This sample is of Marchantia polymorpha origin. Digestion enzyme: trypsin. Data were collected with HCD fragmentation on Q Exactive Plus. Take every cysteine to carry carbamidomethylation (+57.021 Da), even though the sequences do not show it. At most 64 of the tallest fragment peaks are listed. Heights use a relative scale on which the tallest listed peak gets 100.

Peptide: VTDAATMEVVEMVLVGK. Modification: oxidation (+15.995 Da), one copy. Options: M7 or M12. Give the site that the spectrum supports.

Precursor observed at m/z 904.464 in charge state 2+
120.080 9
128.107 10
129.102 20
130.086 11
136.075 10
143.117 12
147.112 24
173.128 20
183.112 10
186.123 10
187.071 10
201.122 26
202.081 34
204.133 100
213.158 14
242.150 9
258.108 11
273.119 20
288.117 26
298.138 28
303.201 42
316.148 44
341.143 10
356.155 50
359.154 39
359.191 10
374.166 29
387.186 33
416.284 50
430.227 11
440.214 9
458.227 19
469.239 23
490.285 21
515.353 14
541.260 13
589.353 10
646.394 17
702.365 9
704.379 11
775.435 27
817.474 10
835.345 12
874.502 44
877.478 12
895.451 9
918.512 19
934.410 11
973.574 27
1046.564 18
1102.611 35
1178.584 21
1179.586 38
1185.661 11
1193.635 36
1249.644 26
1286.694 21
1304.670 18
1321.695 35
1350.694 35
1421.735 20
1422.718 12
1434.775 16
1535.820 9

The location is M7: VTDAATM(+15.99)EVVEMVLVGK. The ion evidence from y7 at 775.435, y8 at 874.502 and y10 at 1102.611 matches a modified M7 and not a modification on M12.

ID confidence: very high
Identified fragments:
147.112,y1
204.133,y2
303.201,y3
416.284,y4
515.353,y5
646.394,y6
775.435,y7
874.502,y8
973.574,y9
1102.611,y10
1249.644,y11
1350.694,y12
1421.735,y13
201.122,b2
316.148,b3
387.186,b4
458.227,b5
835.345,b8
934.410,b9
129.102,y1-H2O
130.086,y1-NH3
186.123,y2-H2O
1286.694,y12-CH4SO
702.365,y13-H2O++
183.112,b2-H2O
298.138,b3-H2O
440.214,b5-H2O
541.260,b6-H2O
173.128,a2
359.191,a4
430.227,a5
895.451,precursor-H2O++
187.071,int(DA)
213.158,int(VL)
258.108,int(DAA)
288.117,int(TDA)
359.154,int(TDAA)